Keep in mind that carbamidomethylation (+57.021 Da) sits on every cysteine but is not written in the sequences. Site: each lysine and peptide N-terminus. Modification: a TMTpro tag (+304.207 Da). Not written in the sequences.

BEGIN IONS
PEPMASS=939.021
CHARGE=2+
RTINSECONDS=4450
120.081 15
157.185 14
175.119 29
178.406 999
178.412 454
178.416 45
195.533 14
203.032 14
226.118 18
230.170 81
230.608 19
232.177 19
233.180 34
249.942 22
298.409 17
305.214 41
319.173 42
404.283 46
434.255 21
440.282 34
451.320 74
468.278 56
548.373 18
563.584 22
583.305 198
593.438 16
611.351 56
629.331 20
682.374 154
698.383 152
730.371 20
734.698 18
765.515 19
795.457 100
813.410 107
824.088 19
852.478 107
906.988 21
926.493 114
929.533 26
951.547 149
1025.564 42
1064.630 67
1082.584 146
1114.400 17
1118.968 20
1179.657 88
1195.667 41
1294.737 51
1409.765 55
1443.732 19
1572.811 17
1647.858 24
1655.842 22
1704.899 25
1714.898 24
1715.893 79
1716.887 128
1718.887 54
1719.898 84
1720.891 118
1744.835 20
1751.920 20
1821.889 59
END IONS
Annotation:
451.320 → y1
611.351 → y2
698.383 → y3
813.410 → y4
926.493 → y5
1025.564 → y6
1082.584 → y7
1195.667 → y8
1294.737 → y9
1409.765 → y10
468.278 → b1
583.305 → b2
682.374 → b3
795.457 → b4
852.478 → b5
951.547 → b6
1064.630 → b7
1179.657 → b8
440.282 → a1
305.214 → whole tag
Shortlist: {"YDVLGVIDSCK": "99%"}
Intensity explained: 39%
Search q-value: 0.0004
Source protein: Membrane-associated guanylate kinase, WW and PDZ domain-containing protein 1 (MAGI1, Q96QZ7)
Location: 84-94
Organism: Homo sapiens
Neutral mass: 1876.027 Da
Order not fixed by the main ion series: none

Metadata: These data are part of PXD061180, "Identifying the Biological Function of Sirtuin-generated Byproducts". Species: Homo sapiens. Recorded for this sample: strain: HCT116; material: cell lysate; extract: soluble fraction after 48-58 °C heat gradient; multiplexed treatments: water control, O-acetyl-ADP-ribose, ADP-ribose, nicotinamide, NAD, AMP (1 mM each). The digestion used trypsin. Run on Orbitrap Fusion Lumos, fragmented with HCD.